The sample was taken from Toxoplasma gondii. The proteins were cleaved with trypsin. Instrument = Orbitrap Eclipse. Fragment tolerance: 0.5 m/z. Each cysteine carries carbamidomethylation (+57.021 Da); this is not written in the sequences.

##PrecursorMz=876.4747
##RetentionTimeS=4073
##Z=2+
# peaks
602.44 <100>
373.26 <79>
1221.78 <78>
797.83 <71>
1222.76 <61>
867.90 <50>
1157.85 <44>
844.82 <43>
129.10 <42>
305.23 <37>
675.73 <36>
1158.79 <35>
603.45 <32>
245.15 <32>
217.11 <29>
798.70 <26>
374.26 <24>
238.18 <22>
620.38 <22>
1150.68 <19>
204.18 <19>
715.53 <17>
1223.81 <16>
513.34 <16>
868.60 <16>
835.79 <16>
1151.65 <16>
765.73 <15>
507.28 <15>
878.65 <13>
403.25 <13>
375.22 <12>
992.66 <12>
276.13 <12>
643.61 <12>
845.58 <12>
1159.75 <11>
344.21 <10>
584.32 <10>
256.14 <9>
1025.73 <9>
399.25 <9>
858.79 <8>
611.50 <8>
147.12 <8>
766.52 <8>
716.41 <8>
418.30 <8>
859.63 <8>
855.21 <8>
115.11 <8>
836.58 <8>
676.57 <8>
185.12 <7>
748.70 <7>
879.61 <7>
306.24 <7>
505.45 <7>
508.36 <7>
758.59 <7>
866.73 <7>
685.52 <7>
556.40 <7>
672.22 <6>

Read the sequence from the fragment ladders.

Neutral precursor mass: 1750.935 Da, from m/z 876.4747 at charge 2+.

Start at 19.018 (water plus a proton) and follow the y series from the C-terminus:
y1 147.12: +128.10 = K/Q
y2 204.18: +57.06 = G
y3 305.23: +101.05 = T
y4 418.30: +113.07 = L/I
y5 505.45: +87.15 = S
y6 602.44: +96.99 = P
y7 715.53: +113.09 = L/I
y8 878.65: +163.12 = Y
y9 1025.73: +147.08 = possibly F, or M(+15.99)
y11 1221.78: +196.05 = maybe P + V; order not shown
Interval from the last y ion to the full peptide (MH+): 530.16 = an unread stretch

Series: b; read from: N-terminus; start: a proton (1.007):
b? 256.14: +255.13 = maybe R + V; order not shown
b? 403.25: +147.11 = F
b? 1150.68: +747.43 = an unread stretch

From b 403.25, y 1221.78 and the neutral mass: 127.92 = K/Q

Combined: {255.13}F(K/Q){196.05}{147.08}YLPSLTG(K/Q). These steps give only the mass of each gap. Any L could be I.

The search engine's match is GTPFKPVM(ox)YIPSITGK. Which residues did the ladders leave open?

GTP weighs 255.122, for the gap of 255.13.
PV weighs 196.121, for the gap of 196.05.
M(ox) weighs 147.035, for the gap of 147.08.
Whole peptide: calculated 1750.933 Da, measured 1750.935.

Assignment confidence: confident, 99%
What each peak is: 147.12: y1, 204.18: y2, 305.23: y3, 418.30: y4, 505.45: y5, 602.44: y6, 715.53: y7, 878.65: y8, 1025.73: y9, 1221.78: y11, 675.73: y12++, 797.83: y14++, 256.14: b3, 403.25: b4, 1150.68: b10, 129.10: y1-H2O, 584.32: y6-H2O, 238.18: b3-H2O, 513.34: b5-H2O, 611.50: y11++ or b6-NH3, 867.90: prec-H2O++, 603.45: y6 iso1, 716.41: y7 iso1, 879.61: y8 iso1, 1151.65: b10 iso1, 1222.76: y11 iso1